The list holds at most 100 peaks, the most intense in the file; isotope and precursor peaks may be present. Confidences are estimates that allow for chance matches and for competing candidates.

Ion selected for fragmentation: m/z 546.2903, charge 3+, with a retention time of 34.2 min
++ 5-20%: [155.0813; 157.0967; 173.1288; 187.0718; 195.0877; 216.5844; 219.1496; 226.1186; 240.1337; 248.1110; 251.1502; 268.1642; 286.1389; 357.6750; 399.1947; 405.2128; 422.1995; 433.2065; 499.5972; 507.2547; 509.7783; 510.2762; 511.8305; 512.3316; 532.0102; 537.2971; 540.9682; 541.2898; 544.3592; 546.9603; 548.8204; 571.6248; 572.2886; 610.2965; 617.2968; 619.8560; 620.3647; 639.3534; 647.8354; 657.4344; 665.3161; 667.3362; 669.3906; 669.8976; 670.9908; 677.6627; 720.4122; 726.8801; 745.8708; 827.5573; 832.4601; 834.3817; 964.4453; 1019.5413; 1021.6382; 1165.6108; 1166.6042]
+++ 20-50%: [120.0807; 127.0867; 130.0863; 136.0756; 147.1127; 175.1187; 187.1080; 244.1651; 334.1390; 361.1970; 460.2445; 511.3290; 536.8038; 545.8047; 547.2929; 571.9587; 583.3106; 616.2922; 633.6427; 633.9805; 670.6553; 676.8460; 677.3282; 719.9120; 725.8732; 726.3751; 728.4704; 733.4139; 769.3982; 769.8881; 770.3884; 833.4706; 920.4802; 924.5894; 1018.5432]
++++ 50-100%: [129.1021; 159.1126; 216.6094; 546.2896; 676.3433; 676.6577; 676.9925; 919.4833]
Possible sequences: {"VSVGEFVGEGEGKSKK": 0.99}
Modified residues: none
Theoretical neutral mass: 1635.8468 Da
Matched intensity: 42%
Bonds covered: 9 of 15
Protein's organism: Mus musculus
Observed mass: 1635.849 Da
Order not shown by the fragments: G8-E9, G10-K15
Peak labels:
129.1021: y1-H2O
919.4833: y9
676.3433: y13++
159.1126: a2
546.2896: prec+++
120.0807: imm(F)
769.3982: y15++
147.1127: y1
725.8732: y14++
187.1080: b2
1018.5432: y10
920.4802: y9 M+1
676.8460: y13++ M+1
583.3106: y11++
334.1390: internal GEF
733.4139: y7
726.3751: y14++ M+1
130.0863: y1-NH3
460.2445: y9++
1165.6108: y11
509.7783: y10++
433.2065: internal VGEF
268.1642: b3-H2O
286.1389: internal VGE
1019.5413: y10 M+1
745.8708: b15++
726.8801: y14++ M+2
1166.6042: y11 M+1
667.3362: y13-H2O++
647.8354: y12++
510.2762: y10++ M+1

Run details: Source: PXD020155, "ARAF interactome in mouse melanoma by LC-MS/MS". The sample was obtained from Mus musculus. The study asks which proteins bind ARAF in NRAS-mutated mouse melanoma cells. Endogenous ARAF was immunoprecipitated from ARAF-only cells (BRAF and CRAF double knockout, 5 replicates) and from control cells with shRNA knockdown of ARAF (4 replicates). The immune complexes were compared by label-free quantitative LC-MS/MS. Recorded for this sample: strain: NRAS-mutated mouse melanoma cells; material: cultured melanoma cells; medium: HAM F-12 with 10% fetal bovine serum; extract: anti-ARAF immunoprecipitation, on-bead tryptic digest. The enzyme used for digestion was trypsin. Mass spectrometer Q Exactive HF-X, fragmentation HCD.